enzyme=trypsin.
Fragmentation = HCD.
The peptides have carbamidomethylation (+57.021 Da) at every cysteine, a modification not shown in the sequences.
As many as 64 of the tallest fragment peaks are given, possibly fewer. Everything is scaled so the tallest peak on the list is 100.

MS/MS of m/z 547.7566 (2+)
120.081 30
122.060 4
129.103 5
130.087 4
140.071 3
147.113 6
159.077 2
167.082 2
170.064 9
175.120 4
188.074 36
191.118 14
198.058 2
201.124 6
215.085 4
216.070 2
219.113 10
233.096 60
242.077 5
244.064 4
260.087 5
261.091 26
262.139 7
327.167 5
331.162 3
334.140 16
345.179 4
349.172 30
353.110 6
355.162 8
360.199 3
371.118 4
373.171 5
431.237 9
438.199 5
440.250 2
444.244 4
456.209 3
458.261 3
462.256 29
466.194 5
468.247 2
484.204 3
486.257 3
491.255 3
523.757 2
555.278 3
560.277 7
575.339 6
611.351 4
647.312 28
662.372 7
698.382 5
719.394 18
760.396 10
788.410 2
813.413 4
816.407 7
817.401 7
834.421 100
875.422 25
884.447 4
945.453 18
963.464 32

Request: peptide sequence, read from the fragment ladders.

The 2+ precursor ion, m/z 547.7566, has neutral mass 1093.499 Da.

Series: y; read from: C-terminus; start: water plus a proton (19.018):
y1 147.113: +128.095 = K
y2 262.139: +115.026 = D
y3 349.172: +87.033 = S
y4 462.256: +113.084 = L/I
y5 575.339: +113.083 = L/I
y6 662.372: +87.033 = S
y7 719.394: +57.022 = G
y8 834.421: +115.027 = a gap consistent with D
y9 963.464: +129.043 = E
Taking the last y ion from MH+ leaves 131.04 = M

These steps get as far as ME<115.027>GSLLSDK, leaving the gaps open. Leu and Ile weigh the same, so both are written L.

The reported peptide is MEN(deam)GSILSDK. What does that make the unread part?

The gap of 115.027 is N(deam), calculated 115.027.
The peptide's calculated mass is 1093.496 Da.

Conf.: 0.99
Peak assignments: 147.113 (y1 +K); 262.139 (y2 +D); 349.172 (y3 +S); 462.256 (y4 +L); 575.339 (y5 +I); 662.372 (y6 +S); 719.394 (y7 +G); 360.199 (y7 2+); 834.421 (y8 +N(deam)); 963.464 (y9 +E); 261.091 (b2 +ME); 129.103 (y1-H2O); 130.087 (y1-NH3); 331.162 (y3-H2O); 444.244 (y4-H2O); 816.407 (y8-H2O); 817.401 (y8-NH3); 945.453 (y9-H2O); 233.096 (a2); 201.124 (internal SI); 242.077 (internal N(deam)GS-H2O); 260.087 (internal N(deam)GS); 373.171 (internal N(deam)GSI)